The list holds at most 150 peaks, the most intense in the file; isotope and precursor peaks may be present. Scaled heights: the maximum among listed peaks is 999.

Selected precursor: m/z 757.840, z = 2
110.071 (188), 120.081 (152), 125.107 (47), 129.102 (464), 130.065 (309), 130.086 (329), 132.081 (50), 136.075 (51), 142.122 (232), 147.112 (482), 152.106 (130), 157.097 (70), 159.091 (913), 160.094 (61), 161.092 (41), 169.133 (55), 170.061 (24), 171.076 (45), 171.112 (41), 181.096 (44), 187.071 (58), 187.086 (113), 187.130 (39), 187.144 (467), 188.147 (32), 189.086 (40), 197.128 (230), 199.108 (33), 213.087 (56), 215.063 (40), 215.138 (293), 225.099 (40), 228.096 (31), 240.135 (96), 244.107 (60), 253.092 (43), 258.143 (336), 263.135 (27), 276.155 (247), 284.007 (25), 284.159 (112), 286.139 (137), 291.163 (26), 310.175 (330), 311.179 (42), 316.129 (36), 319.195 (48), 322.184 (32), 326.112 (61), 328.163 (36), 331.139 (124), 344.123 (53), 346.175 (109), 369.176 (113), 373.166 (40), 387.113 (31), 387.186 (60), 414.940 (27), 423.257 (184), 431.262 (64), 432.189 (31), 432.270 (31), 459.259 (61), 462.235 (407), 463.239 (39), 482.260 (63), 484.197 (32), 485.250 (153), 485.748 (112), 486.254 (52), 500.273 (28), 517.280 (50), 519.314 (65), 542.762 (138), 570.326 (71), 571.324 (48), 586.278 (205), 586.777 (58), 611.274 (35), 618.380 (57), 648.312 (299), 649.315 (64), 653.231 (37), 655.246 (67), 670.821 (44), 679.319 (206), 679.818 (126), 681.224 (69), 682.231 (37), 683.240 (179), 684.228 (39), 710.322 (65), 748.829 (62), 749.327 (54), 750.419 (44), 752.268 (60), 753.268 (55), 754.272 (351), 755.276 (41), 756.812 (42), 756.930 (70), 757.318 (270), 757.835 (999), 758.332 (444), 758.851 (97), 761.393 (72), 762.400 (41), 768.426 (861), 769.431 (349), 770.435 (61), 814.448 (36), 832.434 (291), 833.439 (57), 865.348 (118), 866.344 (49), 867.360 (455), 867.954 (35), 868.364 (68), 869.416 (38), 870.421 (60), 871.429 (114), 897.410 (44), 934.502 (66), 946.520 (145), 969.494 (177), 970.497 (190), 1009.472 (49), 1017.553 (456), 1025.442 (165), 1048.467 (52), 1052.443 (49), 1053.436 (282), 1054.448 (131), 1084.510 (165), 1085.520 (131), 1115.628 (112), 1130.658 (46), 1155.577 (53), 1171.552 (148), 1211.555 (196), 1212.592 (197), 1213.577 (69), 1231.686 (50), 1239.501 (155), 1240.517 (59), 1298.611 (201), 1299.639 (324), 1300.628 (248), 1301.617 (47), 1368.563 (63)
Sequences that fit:
1. (ac)-DWSDHALWWEK 99%
Mods: acetylation on the N-terminus | Theoretical neutral mass: 1513.6626 Da | Matched intensity: 49% | Source protein: Fermitin family homolog 2 (FERMT2, Q96AC1) | Position in protein: 57-67 | Observed mass: 1513.665 Da | Order not shown by the fragments: none
Assignments: 757.835 is precursor++, 159.091 is imm. W, 147.112 is y1, 129.102 is y1-H2O, 867.360 is b7, 758.332 is precursor++ isotope, 462.235 is y3, 754.272 is b6, 258.143 is y2-H2O, 130.086 is y1-NH3, 648.312 is y4, 832.434 is y6, 1053.436 is b8, 276.155 is y2, 679.319 is y10++, 586.278 is y9++, 970.497 is y7 isotope, 110.071 is imm. H, 683.240 is b5, 969.494 is y7, 1025.442 is a8, 1084.510 is y8, 485.250 is y7++, 1171.552 is y9, 542.762 is y8++, 1054.448 is b8 isotope, 1085.520 is y8 isotope, 679.818 is y10++ isotope, 485.748 is y7++ isotope, 761.393 is y5, 868.364 is b7 isotope, 655.246 is a5, 649.315 is y4 isotope, 1368.563 is b10, 748.829 is precursor-H2O++, 326.112 is b2-H2O, 160.094 is imm. W isotope, 586.777 is y9++ isotope, 833.439 is y6 isotope, 749.327 is precursor-H2O++ isotope, 344.123 is b2, 486.254 is y7++ 2nd isotope, 253.092 is internal DH, 762.400 is y5 isotope, 755.276 is b6 isotope, 373.166 is internal WW, 225.099 is internal DH-CO, 463.239 is y3 isotope, 316.129 is a2, 322.184 is internal HAL

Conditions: Sampled organism(s): Homo sapiens. Proteins were cut into peptides with trypsin. Dissociation method: HCD.